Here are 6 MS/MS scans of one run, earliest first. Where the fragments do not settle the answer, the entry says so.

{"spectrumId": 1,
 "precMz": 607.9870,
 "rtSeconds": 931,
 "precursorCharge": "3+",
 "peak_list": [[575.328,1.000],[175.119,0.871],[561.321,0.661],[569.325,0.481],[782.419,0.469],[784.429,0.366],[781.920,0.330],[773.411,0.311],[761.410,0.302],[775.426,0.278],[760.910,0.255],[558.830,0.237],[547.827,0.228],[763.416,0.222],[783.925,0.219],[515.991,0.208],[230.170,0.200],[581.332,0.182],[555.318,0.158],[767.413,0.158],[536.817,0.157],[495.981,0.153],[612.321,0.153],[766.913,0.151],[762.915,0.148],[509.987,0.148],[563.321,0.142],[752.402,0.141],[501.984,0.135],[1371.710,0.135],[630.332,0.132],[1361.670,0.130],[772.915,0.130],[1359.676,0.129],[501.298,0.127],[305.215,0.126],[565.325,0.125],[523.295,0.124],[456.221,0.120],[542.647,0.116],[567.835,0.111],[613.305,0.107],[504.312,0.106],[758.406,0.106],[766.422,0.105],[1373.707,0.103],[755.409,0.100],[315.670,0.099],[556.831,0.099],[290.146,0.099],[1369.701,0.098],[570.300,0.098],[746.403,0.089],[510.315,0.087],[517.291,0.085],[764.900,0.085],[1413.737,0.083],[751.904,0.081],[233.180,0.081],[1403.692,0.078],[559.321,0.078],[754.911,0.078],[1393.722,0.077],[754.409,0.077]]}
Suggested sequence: [TMTpro]-K[TMTpro]SNSS[Phospho]PSRDR
Match confidence: 0.60
Alternatives: [TMTpro]-K[TMTpro]SNS[Phospho]SPSRDR (prob. 0.15); [TMTpro]-K[TMTpro]S[Phospho]NSSPSRDR (prob. 0.10)
Observed mass: 1820.939 Da
What each peak is (best match):
175.12  y1
290.15  y2
630.33  y5
315.67  y5 2+
766.91  b8 2+
612.32  y5-H2O
613.31  y5-NH3
504.31  b4-H2O 2+
547.83  b5-H3PO4 2+
1359.68  b7-NH3
775.43  b9-H3PO4 2+
575.33  precursor-H3PO4 3+
456.22  int PSRD
305.22  intact tag
767.41  b8 2+ iso1

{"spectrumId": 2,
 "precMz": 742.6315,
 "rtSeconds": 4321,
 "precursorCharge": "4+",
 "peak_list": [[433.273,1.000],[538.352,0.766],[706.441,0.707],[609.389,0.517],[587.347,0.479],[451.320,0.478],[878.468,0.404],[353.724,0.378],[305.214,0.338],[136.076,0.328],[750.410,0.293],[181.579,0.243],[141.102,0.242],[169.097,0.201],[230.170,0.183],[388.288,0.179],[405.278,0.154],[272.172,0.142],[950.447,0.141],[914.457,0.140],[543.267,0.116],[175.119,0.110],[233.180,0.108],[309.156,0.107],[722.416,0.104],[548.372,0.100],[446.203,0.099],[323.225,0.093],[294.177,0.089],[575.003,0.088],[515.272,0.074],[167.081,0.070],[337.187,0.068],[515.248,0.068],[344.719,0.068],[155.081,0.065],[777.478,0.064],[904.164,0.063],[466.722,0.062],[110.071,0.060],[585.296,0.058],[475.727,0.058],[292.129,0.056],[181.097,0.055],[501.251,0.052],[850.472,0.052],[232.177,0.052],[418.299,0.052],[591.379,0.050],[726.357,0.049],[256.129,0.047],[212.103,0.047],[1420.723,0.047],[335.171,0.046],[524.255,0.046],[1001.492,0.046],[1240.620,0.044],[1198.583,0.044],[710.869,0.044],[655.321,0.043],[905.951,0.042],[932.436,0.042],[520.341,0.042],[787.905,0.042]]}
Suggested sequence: [TMTpro]-QPGYQPPNPHPGPSS[Phospho]PPAAPASK[TMTpro]
Match confidence: 0.75
Alternatives: [TMTpro]-QPGYQPPNPHPGPS[Phospho]SPPAAPASK[TMTpro] (prob. 0.25)
Observed mass: 2966.497 Da
What each peak is (best match):
451.32  y1
538.35  y2
609.39  y3
706.44  y4
353.72  y4 2+
777.48  y5
433.27  b1
587.35  b3
750.41  b4
878.47  b5
1420.72  b10
710.87  b10 2+
787.91  b12 2+
520.34  y2-H2O
591.38  y3-H2O
344.72  y4-H2O 2+
914.46  b15-H3PO4 2+
405.28  a1
722.42  a4
850.47  a5
141.10  int PA-CO
155.08  int PG
169.10  int PA
212.10  int PN
256.13  int PAS
292.13  int YQ
309.16  int PPN
337.19  int PPAA
446.20  int PGYQ
543.27  int PPNPH
110.07  imm H
136.08  imm Y
305.21  intact tag

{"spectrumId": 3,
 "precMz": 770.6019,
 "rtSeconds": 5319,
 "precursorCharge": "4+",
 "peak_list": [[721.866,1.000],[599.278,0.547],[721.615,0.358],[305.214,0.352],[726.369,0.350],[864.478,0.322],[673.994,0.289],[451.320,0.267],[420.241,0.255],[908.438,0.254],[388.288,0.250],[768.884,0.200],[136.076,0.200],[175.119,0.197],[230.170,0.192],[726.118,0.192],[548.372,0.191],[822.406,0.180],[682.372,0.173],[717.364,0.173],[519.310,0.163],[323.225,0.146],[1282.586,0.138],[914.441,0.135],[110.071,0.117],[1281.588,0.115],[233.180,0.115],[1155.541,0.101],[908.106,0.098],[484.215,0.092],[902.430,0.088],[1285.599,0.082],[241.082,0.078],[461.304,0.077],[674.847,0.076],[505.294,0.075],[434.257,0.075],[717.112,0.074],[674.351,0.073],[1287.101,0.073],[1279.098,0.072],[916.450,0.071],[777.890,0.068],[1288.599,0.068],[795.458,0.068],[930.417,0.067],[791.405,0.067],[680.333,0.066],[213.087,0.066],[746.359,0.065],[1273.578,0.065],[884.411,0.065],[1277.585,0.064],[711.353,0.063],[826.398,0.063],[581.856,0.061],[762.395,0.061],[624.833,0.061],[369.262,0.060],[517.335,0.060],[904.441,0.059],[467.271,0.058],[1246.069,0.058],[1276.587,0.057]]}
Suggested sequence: [TMTpro]-DVYLS[Phospho]PRDDGYS[Phospho]TK[TMTpro]DSYSSR
Match confidence: 0.60
Alternatives: [TMTpro]-DVYLS[Phospho]PRDDGYST[Phospho]K[TMTpro]DSYSSR (prob. 0.30)
Observed mass: 3078.378 Da
What each peak is (best match):
175.12  y1
599.28  y5
420.24  b1
519.31  b2
682.37  b3
795.46  b4
768.88  y11-H3PO4 2+
826.40  y12-H3PO4 2+
1281.59  y19-H3PO4 2+
864.48  b5-H3PO4
674.35  b9-H3PO4 2+
484.22  int PRDD
136.08  imm Y
305.21  intact tag
674.85  b9-H3PO4 2+ iso1

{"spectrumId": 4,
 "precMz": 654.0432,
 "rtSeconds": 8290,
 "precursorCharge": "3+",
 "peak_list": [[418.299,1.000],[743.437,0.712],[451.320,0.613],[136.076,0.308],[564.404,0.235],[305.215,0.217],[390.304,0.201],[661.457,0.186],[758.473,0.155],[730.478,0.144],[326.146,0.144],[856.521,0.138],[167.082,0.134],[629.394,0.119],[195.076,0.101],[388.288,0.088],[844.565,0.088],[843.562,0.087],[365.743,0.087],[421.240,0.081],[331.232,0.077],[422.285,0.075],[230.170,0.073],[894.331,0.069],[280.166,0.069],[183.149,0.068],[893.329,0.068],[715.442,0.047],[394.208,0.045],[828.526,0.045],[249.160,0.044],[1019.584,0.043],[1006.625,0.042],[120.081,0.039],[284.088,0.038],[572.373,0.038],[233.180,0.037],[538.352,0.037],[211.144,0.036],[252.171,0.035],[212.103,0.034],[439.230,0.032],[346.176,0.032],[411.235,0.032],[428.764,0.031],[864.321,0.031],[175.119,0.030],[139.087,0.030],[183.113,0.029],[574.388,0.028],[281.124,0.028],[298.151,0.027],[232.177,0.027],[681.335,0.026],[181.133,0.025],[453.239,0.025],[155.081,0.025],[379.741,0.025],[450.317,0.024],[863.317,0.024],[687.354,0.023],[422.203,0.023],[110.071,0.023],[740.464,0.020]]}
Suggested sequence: [TMTpro]-IPGGNIYIS[Phospho]PLK[TMTpro]
Match confidence: 0.99
Monoisotopic mass: 1959.1091 Da
Precursor mass error: -0.7 ppm
Bond coverage: 9 of 11
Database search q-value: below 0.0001
Observed mass: 1959.108 Da
What each peak is:
451.32  y1
564.40  y2
661.46  y3
331.23  y3 2+
418.30  b1
572.37  b3
629.39  b4
743.44  b5
856.52  b6
1019.58  b7
730.48  y4-H3PO4
365.74  y4-H3PO4 2+
843.56  y5-H3PO4
422.29  y5-H3PO4 2+
1006.63  y6-H3PO4
390.30  a1
715.44  a5
828.53  a6
155.08  int PG
183.15  int PL-CO
211.14  int PL
212.10  int PGG
326.15  int PGGN
439.23  int PGGNI
136.08  imm Y
305.22  intact tag
844.57  y5-H3PO4 iso1

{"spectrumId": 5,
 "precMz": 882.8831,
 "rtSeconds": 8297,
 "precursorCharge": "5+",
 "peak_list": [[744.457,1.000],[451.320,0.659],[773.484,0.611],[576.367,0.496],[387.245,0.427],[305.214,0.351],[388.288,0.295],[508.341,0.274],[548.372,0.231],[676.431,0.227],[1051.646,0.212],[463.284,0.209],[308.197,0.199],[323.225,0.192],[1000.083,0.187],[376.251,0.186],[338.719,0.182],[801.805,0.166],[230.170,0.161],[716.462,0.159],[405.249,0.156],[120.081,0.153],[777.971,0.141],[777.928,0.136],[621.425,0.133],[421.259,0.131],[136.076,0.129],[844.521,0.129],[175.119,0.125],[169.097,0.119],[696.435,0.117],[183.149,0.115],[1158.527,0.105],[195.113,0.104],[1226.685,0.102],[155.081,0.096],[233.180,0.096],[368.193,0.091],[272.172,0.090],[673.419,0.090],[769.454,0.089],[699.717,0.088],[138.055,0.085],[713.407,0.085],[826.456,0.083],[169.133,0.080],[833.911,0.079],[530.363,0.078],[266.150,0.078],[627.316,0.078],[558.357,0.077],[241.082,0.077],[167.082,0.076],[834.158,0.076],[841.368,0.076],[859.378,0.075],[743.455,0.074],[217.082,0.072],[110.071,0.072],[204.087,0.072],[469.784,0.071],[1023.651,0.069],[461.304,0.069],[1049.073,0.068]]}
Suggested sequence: [TMTpro]-ASLPAPPLPGVNSSSETPPPLPPK[TMTpro]S[Phospho]PSFQAPPQK[TMTpro]
Match confidence: 0.55
Alternatives: [TMTpro]-ASLPAPPLPGVNSSSETPPPLPPK[TMTpro]SPS[Phospho]FQAPPQK[TMTpro] (prob. 0.35)
Observed mass: 4409.379 Da
What each peak is (best match):
451.32  y1
676.43  y3
338.72  y3 2+
773.48  y4
387.25  y4 2+
844.52  y5
1049.07  y13 2+
699.72  y13 3+
376.25  b1
463.28  b2
576.37  b3
673.42  b4
744.46  b5
1051.65  b8
1000.08  y13-H3PO4 2+
558.36  b3-H2O
548.37  a3
716.46  a5
1023.65  a8
155.08  int PG
169.10  int PA
195.11  int PP
217.08  int SE
266.15  int PAP
308.20  int PPL
368.19  int PGVN
405.25  int PPLP
530.36  int PK[TMTpro]
120.08  imm F
305.21  intact tag

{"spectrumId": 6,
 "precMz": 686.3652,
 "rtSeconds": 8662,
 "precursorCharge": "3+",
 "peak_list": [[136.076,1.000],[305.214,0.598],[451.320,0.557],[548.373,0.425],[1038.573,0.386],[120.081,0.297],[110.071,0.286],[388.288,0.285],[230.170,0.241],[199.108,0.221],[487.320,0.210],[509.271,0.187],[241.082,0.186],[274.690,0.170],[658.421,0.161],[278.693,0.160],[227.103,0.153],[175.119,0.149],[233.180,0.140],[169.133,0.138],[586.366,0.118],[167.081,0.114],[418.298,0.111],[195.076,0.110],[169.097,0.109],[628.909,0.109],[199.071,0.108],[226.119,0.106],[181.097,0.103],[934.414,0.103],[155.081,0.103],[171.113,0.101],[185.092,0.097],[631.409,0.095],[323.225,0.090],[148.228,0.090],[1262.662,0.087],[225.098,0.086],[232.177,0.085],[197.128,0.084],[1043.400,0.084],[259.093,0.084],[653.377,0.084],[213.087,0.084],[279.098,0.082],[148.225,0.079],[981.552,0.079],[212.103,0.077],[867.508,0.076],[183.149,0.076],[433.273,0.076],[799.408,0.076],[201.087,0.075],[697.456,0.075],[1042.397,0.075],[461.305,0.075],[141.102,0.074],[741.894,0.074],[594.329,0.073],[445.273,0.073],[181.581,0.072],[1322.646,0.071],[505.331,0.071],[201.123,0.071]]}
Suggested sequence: [TMTpro]-LS[Phospho]PISHGNTIALFFR
Match confidence: 0.90
Alternatives: [TMTpro]-LSPIS[Phospho]HGNTIALFFR (prob. 0.05)
Monoisotopic mass: 2056.0832 Da
Precursor mass error: -4.6 ppm
Bond coverage: 7 of 14
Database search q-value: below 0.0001
Observed mass: 2056.074 Da
What each peak is (best match):
175.12  y1
653.38  y5
867.51  y7
981.55  y8
1038.57  y9
1262.66  y11
418.30  b1
487.32  b2-H3PO4
697.46  b4-H3PO4
110.07  imm H
120.08  imm F
305.21  intact tag

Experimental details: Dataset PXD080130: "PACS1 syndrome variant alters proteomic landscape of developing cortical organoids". Taxon: Homo sapiens. Organoids were sonicated and digested with trypsin on S-Traps, then labelled in five TMTpro 16-plexes with a pooled reference channel. Peptides were split for high-pH reverse-phase fractionation (8 fractions) and Fe-NTA phosphopeptide enrichment (5 fractions), then analysed on an Orbitrap Fusion Lumos. Experimental condition: material: cortical organoids. Proteolysis: trypsin. Precursors were fragmented using HCD; instrument: Orbitrap Fusion Lumos.